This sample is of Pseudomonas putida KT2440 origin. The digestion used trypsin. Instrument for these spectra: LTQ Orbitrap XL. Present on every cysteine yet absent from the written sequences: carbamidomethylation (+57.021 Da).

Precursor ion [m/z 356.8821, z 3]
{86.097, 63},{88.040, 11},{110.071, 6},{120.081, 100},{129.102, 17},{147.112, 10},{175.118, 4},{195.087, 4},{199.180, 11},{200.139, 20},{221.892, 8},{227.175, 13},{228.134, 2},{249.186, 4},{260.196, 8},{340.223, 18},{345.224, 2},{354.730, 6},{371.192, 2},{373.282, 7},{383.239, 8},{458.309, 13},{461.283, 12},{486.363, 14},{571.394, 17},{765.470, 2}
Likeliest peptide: FGVGHLLAVR
Reliability: 0.99
PTMs: none
Calculated mass: 1067.6240 Da
Precursor mass error: +0.4 ppm
Explained intensity: 69%
Backbone bonds with an ion: 7 of 9
Protein: Purine nucleotidase (yrfG, Q88R75)
Protein positions: 184-193
Order taken from the database: G2-V3, A8-V9
Explained peaks: Imm-L/I 86.097, Imm-H 110.071, Imm-F 120.081, y1 175.118, internal-GH 195.087, internal-LL-CO 199.180, internal-LL 227.175, y3 345.224, y6²⁺ 354.730, y7²⁺ 383.239, y4 458.309, y9²⁺ 461.283, y5 571.394, y7 765.470